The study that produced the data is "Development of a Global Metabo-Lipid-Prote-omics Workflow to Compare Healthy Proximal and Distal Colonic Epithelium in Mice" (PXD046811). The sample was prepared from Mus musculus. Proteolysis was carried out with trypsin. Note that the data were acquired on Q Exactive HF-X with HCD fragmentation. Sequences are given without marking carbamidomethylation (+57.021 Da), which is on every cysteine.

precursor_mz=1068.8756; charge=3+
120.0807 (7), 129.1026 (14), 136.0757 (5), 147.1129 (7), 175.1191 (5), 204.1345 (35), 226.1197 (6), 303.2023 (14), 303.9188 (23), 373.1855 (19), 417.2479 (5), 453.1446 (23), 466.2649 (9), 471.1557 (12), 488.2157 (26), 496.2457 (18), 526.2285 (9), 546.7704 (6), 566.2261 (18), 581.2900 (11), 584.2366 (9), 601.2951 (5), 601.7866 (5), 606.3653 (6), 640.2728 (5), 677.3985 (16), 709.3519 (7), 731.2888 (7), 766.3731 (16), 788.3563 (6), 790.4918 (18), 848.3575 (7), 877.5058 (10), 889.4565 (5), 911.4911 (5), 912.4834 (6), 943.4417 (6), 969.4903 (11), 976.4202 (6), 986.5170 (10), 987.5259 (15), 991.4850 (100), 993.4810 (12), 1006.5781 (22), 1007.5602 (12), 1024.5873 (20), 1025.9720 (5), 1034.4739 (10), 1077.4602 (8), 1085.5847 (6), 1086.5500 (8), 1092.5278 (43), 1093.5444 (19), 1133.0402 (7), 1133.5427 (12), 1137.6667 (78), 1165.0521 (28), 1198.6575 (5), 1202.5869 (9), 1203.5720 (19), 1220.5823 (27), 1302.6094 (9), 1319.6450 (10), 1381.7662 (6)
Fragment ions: {"y1": 147.11, "y2": 204.13, "y3": 303.20, "y4": 466.26, "y5": 581.29, "y6": 709.35, "y7": 766.37, "y9": 991.49, "y9++": 496.25, "y10": 1092.53, "y10++": 546.77, "y11": 1220.58, "y12": 1319.65, "y18++": 1034.47, "y26+++": 993.48, "b5": 606.37, "b6": 677.40, "b7": 790.49, "b8": 877.51, "b9": 1024.59, "b10": 1137.67, "y1-H2O": 129.10, "y11-H2O": 1202.59, "y11-NH3": 1203.57, "y11-H2O++": 601.79, "y18-NH3++": 1025.97, "b9-H2O": 1006.58, "int PQ": 226.12, "int PFQ": 373.19, "int PFQD": 488.22, "int PQGQD": 526.23, "Imm-F": 120.08, "Imm-Y": 136.08}
Peptide matches:
* LLIEHALSFLPFQDCTVQTPQGQDYVGK (prob. 0.99)
Explained intensity: 67%; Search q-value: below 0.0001; Protein: Uridine-cytidine kinase-like 1 (Uckl1, Q91YL3); Organism: Mus musculus; Neutral mass: 3203.605 Da; Residues the ladder does not order: I3-H5, P11-T16, P20-Q21